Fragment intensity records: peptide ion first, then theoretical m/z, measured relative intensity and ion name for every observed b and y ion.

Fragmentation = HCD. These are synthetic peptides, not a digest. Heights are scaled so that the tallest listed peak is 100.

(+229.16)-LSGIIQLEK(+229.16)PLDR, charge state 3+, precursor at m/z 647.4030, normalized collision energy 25
175.12	100	y1
343.25	13	b1
429.27	69	y5^2
430.29	5	b2
487.31	3	b3
500.28	21	y4
550.34	8	y7^2
600.39	20	b4
614.37	10	y8^2
713.48	10	b5
720.96	61	b9^2
755.96	4	y11^2
799.48	16	y12^2
826.03	5	b11^2
841.53	6	b6
883.55	86	b12^2
986.58	3	y6
1083.66	15	b8

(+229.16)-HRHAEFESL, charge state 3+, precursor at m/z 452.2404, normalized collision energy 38
110.07	10	Imm-H
132.10	38	y1
219.13	24	y2
262.17	2	b2^2
330.70	8	b3^2
366.22	12	b4^2
367.23	4	b1
430.74	100	b5^2
504.27	34	b6^2
523.33	4	b2
568.79	53	b7^2
612.31	8	b8^2
860.47	5	b5

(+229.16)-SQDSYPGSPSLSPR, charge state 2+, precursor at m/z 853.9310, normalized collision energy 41
175.12	20	y1
272.17	30	y2
317.20	31	b1
359.20	12	y3
445.26	19	b2
472.29	6	y4
560.29	100	b3
647.32	56	b4
656.37	21	y6
743.40	5	y7
800.43	6	y8
810.38	54	b5
897.48	39	y9
907.44	2	b6
964.46	10	b7
1051.49	12	b8
1060.54	8	y10
1147.57	37	y11
1235.57	3	b10
1262.60	5	y12
1390.66	3	y13

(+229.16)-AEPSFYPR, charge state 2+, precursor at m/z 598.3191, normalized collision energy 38
175.12	42	y1
272.17	56	y2
301.21	59	b1
430.25	100	b2
435.24	11	y3
527.30	5	b3
582.30	5	y4
614.33	45	b4
669.34	4	y5
761.40	53	b5
766.39	71	y6
895.43	8	y7
924.47	18	b6

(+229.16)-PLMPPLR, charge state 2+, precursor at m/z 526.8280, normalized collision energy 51
175.12	78	y1
288.20	4	y2
327.22	6	b1
385.26	10	y3
440.31	100	b2
482.31	30	y4
571.35	58	b3
613.35	3	y5
726.43	3	y6